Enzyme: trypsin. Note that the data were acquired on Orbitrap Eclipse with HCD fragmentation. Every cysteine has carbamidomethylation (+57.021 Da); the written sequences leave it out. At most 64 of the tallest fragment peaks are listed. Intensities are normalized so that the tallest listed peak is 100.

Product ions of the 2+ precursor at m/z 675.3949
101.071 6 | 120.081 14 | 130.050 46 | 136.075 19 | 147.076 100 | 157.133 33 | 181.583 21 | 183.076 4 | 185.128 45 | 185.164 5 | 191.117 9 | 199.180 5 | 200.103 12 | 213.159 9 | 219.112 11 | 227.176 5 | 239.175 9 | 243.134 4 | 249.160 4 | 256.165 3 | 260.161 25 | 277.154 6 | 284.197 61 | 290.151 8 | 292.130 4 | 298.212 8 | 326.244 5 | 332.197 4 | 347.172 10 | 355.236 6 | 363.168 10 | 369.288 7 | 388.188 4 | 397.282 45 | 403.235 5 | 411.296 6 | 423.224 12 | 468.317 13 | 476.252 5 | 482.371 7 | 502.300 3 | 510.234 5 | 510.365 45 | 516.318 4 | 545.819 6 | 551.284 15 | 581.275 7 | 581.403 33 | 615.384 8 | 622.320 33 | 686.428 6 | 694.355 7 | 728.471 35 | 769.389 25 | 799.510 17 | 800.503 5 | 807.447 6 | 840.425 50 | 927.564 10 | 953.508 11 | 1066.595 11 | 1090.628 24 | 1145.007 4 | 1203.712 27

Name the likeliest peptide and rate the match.
ALVLIAFAQYLQ
Match confidence: firm

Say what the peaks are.
147.076: y1 | 260.161: y2 | 423.224: y3 | 551.284: y4 | 622.320: y5 | 769.389: y6 | 840.425: y7 | 953.508: y8 | 1066.595: y9 | 185.128: b2 | 284.197: b3 | 397.282: b4 | 510.365: b5 | 581.403: b6 | 728.471: b7 | 799.510: b8 | 927.564: b9 | 1090.628: b10 | 1203.712: b11 | 130.050: y1-NH3 | 243.134: y2-NH3 | 157.133: a2 | 369.288: a4 | 482.371: a5 | 185.164: internal LV-CO | 191.117: internal AF-CO | 199.180: internal LI-CO | 200.103: internal AQ | 213.159: internal LV | 219.112: internal AF | 227.176: internal LI | 249.160: internal YL-CO | 277.154: internal YL | 290.151: internal AFA | 292.130: internal QY | 298.212: internal LIA | 326.244: internal LVL | 332.197: internal IAF | 347.172: internal FAQ | 363.168: internal AQY | 403.235: internal IAFA | 476.252: internal AQYL | 510.234: internal FAQY | 101.071: immonium Q | 120.081: immonium F | 136.075: immonium Y

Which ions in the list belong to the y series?
y1, y2, y3, y4, y5, y6, y7, y8 and y9.

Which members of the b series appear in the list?
b2, b3, b4, b5, b6, b7, b8, b9, b10 and b11.

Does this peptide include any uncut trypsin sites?
Zero.

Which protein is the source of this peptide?
Albumin (ALB, P02768), residues 45 to 56.